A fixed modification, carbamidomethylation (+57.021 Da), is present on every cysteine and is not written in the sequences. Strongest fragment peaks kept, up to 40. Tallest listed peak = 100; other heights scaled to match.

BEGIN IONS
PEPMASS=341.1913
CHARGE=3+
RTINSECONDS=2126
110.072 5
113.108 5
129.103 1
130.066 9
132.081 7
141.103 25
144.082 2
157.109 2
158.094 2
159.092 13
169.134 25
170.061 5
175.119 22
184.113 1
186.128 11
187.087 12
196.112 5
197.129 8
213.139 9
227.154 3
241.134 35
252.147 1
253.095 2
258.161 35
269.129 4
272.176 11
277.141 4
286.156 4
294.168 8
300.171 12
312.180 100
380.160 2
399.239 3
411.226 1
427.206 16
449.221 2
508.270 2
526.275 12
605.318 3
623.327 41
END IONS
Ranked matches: {"IWVPVDHR": 0.99}
PTMs: none
Molecular formula: C48H72N14O11
Theoretical neutral mass: 1020.5505 Da
Error: +1.5 ppm
Protein match: 6-phosphofructo-2-kinase/fructose-2,6-bisphosphatase 3 (PFKFB3, Q16875)
Residues: 13-20
Organism: Homo sapiens
Precursor neutral mass: 1020.552 Da
Residues whose order the peaks leave open: I1-W2
Annotated peaks: 110.072 (imm(H)); 157.109 (y1-H2O); 158.094 (y1-NH3); 159.092 (imm(W)); 169.134 (internal VP-CO); 175.119 (y1); 197.129 (internal VP); 253.095 (internal DH); 258.161 (internal WV-CO); 272.176 (a2); 286.156 (internal WV); 294.168 (y2-H2O); 300.171 (b2); 312.180 (y2); 399.239 (b3); 411.226 (internal VPVD); 427.206 (y3); 526.275 (y4); 605.318 (y5-H2O); 623.327 (y5)

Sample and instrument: In terms of species, the sample is from Homo sapiens. The digesting enzyme was trypsin. Which fragmentation method? HCD.